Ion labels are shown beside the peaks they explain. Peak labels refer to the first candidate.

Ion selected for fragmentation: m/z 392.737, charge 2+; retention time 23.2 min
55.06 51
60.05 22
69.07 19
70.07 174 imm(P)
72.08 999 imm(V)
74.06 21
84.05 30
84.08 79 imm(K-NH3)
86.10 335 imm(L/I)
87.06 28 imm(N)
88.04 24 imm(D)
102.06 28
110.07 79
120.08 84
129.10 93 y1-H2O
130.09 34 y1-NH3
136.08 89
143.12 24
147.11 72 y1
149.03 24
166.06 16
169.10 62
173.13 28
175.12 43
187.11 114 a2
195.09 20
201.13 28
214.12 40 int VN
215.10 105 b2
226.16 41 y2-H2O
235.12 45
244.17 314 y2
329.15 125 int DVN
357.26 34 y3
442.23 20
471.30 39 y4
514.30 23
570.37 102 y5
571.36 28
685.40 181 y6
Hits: {"VDVNLPK": "very strong, 99%"}
Calculated monoisotopic mass: 783.4491 Da | Cleavages seen: 6 of 6 | Source protein: Neuroblast differentiation-associated protein AHNAK (AHNAK, Q09666) | Order not shown by the fragments: none

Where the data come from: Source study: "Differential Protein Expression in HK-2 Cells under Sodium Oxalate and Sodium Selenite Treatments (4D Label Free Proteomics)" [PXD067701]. The sample analysed here came from Homo sapiens. Recorded for this sample: strain: HK-2; material: cells. Digestion enzyme: trypsin. The instrument in this experiment was Q Exactive; ions were fragmented by HCD.